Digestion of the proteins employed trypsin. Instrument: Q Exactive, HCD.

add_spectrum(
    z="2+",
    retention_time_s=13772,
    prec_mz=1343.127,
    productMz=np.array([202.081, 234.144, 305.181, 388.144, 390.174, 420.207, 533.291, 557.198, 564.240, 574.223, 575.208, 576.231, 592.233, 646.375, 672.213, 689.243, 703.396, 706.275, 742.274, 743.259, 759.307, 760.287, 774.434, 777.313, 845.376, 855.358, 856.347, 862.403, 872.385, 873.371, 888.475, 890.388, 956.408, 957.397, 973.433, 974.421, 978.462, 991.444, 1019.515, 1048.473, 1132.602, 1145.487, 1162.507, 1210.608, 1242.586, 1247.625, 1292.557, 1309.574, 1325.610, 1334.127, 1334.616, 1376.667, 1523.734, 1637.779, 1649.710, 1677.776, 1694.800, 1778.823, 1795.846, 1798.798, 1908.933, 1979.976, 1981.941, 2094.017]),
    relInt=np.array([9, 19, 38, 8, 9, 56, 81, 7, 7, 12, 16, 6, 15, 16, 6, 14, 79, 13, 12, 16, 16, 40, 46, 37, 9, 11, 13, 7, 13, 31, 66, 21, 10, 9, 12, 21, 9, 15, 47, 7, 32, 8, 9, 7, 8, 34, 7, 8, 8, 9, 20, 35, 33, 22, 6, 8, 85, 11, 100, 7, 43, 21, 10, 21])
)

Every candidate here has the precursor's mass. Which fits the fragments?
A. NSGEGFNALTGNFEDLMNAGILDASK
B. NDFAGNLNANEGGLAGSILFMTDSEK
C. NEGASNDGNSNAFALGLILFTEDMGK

Answer: A

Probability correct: 0.99
Identified fragments:
ion	m/z
b2	202.081
y2	234.144
y3	305.181
b4	388.144
int GFNA	390.174
y4	420.207
y5	533.291
a6	564.240
b6-H2O	574.223
b6-NH3	575.208
b6	592.233
y6	646.375
b7-NH3	689.243
y7	703.396
b7	706.275
b8-H2O	759.307
b8-NH3	760.287
y8	774.434
b8	777.313
b9-H2O	872.385
b9-NH3	873.371
y9	888.475
b10-H2O	973.433
b10-NH3	974.421
b10	991.444
y10	1019.515
b11	1048.473
y11	1132.602
b12-NH3	1145.487
b12	1162.507
y24++	1242.586
y12	1247.625
b13-NH3	1292.557
b13	1309.574
precursor-H2O++	1334.127
precursor-NH3++	1334.616
y13	1376.667
y14	1523.734
y15	1637.779
b16-NH3	1649.710
y16-NH3	1677.776
y16	1694.800
y17-NH3	1778.823
y17	1795.846
y18	1908.933
y19	1979.976
y20	2094.017